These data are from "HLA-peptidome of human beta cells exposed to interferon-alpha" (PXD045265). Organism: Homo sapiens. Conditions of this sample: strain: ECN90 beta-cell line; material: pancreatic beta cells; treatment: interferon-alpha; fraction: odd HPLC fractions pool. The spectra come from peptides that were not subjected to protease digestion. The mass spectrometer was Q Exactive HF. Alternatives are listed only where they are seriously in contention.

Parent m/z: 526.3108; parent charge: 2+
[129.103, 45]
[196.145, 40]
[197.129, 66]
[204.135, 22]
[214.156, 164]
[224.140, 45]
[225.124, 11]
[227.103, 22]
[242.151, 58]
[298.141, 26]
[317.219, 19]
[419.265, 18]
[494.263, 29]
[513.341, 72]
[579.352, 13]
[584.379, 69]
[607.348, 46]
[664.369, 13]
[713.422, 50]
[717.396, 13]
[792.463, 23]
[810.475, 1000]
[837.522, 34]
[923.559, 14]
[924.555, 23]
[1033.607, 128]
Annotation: y8+ at 810.48, a2+ at 214.16, y5+ at 513.34, y6+ at 584.38, internal-PV at 197.13, b2+ at 242.15, y7+ at 713.42, internal-PEAPVI at 607.35, y1-H2O+ at 129.10, b2-H2O+ at 224.14, internal-PEAPV at 494.26, internal-PEA at 298.14, y8-H2O+ at 792.46, internal-PE at 227.10, y2+ at 204.14, y3+ at 317.22, y9+ at 923.56, b7-H2O+ at 717.40, b2-NH3+ at 225.12
Assignment: QLPEAPVIGK
Confidence in the match: very strong, 99%
Molecular formula: C48H82N12O14; Bonds covered: 7 of 9; Observed mass: 1050.607 Da; Order taken from the database: P6-V7, G9-K10